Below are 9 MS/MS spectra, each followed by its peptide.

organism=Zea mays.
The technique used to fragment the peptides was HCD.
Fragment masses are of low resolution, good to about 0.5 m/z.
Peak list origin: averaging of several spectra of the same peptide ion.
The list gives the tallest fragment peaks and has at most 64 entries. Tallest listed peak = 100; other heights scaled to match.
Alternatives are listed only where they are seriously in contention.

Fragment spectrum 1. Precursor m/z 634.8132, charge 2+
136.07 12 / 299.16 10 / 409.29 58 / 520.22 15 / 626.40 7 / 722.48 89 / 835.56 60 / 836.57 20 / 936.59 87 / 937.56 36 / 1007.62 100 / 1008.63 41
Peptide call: NM(+15.99)ATLLAEFDK
Match confidence: 0.99
Other contenders: none found
Ions assigned:
y3: 409.29
y6: 722.48
y7: 835.56
y8: 936.59
y9: 1007.62
y4-18: 520.22
y7 iso1: 836.57
y8 iso1: 937.56
y9 iso1: 1008.63

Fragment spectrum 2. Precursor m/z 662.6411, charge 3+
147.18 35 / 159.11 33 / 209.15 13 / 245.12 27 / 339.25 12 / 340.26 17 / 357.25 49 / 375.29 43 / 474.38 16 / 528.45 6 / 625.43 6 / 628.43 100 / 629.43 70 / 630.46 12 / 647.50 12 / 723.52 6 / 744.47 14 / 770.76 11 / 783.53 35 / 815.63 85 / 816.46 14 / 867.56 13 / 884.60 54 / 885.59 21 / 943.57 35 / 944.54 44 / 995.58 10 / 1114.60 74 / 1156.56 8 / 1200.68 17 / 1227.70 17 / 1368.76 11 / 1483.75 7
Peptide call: NELADDEWETHATVLDK
Match confidence: 0.90
Other contenders: none found
Ions assigned:
y1: 147.18
y3: 375.29
y4: 474.38
y7: 783.53
y8: 884.60
y14(2+): 815.63
b3: 357.25
y2-17: 245.12
y6-18: 628.43
y8-17: 867.56
y9-18: 995.58
b3-18: 339.25
b3-17: 340.26
immonium W: 159.11
y8 iso1: 885.59

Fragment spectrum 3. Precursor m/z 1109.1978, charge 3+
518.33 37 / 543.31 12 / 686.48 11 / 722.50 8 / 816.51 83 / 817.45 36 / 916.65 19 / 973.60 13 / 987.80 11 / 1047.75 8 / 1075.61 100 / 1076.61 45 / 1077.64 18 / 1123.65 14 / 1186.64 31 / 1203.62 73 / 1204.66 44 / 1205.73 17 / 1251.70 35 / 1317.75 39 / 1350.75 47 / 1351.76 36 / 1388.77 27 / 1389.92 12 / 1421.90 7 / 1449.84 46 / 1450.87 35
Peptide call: NC(+57.02)QILHVEQEVVGDDTTALQC(+57.02)VLNADVER
Match confidence: 0.90
Other contenders: none found
Ions assigned:
y4: 518.33
y7: 816.51
y9: 1075.61
y10: 1203.62
b10: 1251.70
b11: 1350.75
b12: 1449.84
y6-17: 686.48
y10-17: 1186.64
a12: 1421.90
y7 iso1: 817.45
y9 iso1: 1076.61
y10 iso1: 1204.66
b11 iso1: 1351.76
b12 iso1: 1450.87

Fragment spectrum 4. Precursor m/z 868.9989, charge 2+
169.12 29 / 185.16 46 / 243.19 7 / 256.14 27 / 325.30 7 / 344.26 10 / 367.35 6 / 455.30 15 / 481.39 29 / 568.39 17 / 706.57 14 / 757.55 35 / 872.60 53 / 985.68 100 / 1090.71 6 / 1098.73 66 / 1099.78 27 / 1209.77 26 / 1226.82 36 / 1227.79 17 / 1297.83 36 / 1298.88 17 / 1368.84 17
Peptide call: LASPAAQILDNGNLVLK
Match confidence: 0.99
Other contenders: none found
Ions assigned:
y7: 757.55
y8: 872.60
y9: 985.68
y10: 1098.73
y11: 1226.82
y12: 1297.83
y13: 1368.84
b2: 185.16
y2-17: 243.19
y4-17: 455.30
y5-18: 568.39
y11-17: 1209.77
y10 iso1: 1099.78
y11 iso1: 1227.79
y12 iso1: 1298.88

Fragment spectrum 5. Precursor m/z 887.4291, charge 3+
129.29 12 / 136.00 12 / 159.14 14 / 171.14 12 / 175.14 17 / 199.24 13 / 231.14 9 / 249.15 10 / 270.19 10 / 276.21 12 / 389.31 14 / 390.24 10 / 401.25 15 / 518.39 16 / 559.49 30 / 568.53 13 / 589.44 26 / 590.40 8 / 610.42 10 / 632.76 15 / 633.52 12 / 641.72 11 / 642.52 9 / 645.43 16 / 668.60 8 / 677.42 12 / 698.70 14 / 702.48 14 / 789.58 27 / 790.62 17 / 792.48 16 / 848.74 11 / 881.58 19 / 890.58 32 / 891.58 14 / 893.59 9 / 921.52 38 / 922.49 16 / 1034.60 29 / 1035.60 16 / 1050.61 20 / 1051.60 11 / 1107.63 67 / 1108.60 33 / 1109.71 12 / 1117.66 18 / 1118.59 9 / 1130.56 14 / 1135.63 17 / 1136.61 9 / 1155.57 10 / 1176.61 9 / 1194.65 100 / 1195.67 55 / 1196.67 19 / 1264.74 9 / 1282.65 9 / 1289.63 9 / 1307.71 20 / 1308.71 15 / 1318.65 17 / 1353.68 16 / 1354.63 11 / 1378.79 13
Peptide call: MLRDEFELTM(+15.99)ALSGC(+57.02)TSLAEITR
Match confidence: 0.99
Other contenders: none found
Ions assigned:
y1: 175.14
y2: 276.21
y3: 389.31
y4: 518.39
y5: 589.44
y6: 702.48
y7: 789.58
y8: 890.58
y9: 1050.61
y10: 1107.63
y11: 1194.65
y12: 1307.71
y13: 1378.79
y20(2+): 1130.56
b3: 401.25
b5: 645.43
b6: 792.48
b7: 921.52
b8: 1034.60
b9: 1135.63
b9(2+): 568.53
b10: 1282.65
b11: 1353.68
b11(2+): 677.42
y11-18: 1176.61
b9-18: 1117.66
b9-18(2+): 559.49
b11-18(2+): 668.60
precursor-18(3+): 881.58
y5 iso1: 590.40
y7 iso1: 790.62
y8 iso1: 891.58
b7 iso1: 922.49
b8 iso1: 1035.60
y9 iso1: 1051.60
y10 iso1: 1108.60
y11 iso1: 1195.67
y12 iso1: 1308.71
b11 iso1: 1354.63

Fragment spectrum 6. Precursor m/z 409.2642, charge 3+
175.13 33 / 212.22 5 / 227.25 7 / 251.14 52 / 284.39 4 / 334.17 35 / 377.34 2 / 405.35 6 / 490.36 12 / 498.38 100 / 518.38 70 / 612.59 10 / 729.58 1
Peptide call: LHAPVPLLLPR
Match confidence: 0.90
Other contenders: none found
Ions assigned:
y1: 175.13
y4: 498.38
b2: 251.14
b5: 518.38
a5: 490.36

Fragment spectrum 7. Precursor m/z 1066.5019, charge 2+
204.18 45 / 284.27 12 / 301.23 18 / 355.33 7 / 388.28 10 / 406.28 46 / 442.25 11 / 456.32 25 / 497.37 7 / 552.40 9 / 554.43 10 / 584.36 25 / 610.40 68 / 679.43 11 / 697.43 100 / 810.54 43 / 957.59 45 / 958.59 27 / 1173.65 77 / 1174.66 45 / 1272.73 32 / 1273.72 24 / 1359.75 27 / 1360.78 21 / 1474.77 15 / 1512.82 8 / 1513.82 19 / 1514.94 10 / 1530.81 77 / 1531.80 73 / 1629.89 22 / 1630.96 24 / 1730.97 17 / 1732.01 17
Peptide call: MAAQTVGNSVSEFLSGFSDGK
Match confidence: 0.99
Other contenders: none found
Ions assigned:
y2: 204.18
y4: 406.28
y6: 610.40
y7: 697.43
y8: 810.54
y9: 957.59
y11: 1173.65
y12: 1272.73
y13: 1359.75
y15: 1530.81
y16: 1629.89
y17: 1730.97
y3-18: 301.23
y4-18: 388.28
y7-18: 679.43
y15-18: 1512.82
y15-17: 1513.82
b6-18: 584.36
y9 iso1: 958.59
y11 iso1: 1174.66
y12 iso1: 1273.72
y13 iso1: 1360.78
y15-17 iso1: 1514.94
y15 iso1: 1531.80
y16 iso1: 1630.96
y17 iso1: 1732.01

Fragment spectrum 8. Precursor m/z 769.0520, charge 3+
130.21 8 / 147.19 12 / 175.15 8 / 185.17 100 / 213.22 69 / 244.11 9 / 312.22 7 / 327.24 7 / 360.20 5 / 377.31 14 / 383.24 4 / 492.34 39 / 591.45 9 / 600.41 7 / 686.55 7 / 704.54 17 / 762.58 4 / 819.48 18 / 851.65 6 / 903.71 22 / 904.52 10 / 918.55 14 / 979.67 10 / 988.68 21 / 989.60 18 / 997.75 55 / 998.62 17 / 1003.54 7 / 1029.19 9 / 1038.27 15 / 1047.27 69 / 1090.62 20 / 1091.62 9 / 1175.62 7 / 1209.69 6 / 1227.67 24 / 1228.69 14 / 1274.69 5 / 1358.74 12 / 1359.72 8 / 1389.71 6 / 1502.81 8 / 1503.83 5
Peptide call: LVVSTSC(+57.02)SLMHTAVDLVN(+0.98)ETK
Match confidence: 0.99
Other contenders: none found
Ions assigned:
y1: 147.19
y3: 377.31
y4: 492.34
y5: 591.45
y6: 704.54
y7: 819.48
y8: 918.55
y9: 989.60
y10: 1090.62
y11: 1227.67
y12: 1358.74
y16(2+): 903.71
y18(2+): 997.75
y19(2+): 1047.27
b2: 213.22
b3: 312.22
y1-17: 130.21
y3-17: 360.20
y6-18: 686.55
y11-18: 1209.69
y18-18(2+): 988.68
y19-18(2+): 1038.27
a2: 185.17
y10 iso1: 1091.62
y11 iso1: 1228.69
y12 iso1: 1359.72

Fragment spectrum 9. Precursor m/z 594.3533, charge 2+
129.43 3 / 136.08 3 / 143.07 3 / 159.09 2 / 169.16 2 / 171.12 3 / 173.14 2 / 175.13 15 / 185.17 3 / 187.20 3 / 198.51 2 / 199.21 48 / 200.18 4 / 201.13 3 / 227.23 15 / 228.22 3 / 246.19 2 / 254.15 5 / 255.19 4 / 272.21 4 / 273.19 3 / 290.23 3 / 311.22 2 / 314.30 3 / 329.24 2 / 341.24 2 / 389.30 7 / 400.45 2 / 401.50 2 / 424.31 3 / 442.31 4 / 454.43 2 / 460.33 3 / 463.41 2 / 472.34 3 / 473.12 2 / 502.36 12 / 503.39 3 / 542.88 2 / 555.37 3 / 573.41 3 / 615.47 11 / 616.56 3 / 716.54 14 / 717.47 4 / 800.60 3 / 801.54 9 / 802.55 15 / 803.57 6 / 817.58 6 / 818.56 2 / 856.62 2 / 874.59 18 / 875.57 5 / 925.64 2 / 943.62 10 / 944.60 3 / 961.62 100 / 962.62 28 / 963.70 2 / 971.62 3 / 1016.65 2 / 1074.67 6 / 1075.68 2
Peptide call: LLSGTTLIVDR
Match confidence: 0.99
Other contenders: none found
Ions assigned:
y1: 175.13
y2: 290.23
y3: 389.30
y4: 502.36
y5: 615.47
y6: 716.54
y7: 817.58
y8: 874.59
y9: 961.62
y10: 1074.67
b2: 227.23
b3: 314.30
b5: 472.34
b6: 573.41
y2-18: 272.21
y7-17: 800.60
y9-18: 943.62
b5-18: 454.43
b6-18: 555.37
a2: 199.21
y4 iso1: 503.39
y5 iso1: 616.56
y6 iso1: 717.47
y7 iso1: 818.56
y8 iso1: 875.57
y9 iso1: 962.62
y10 iso1: 1075.68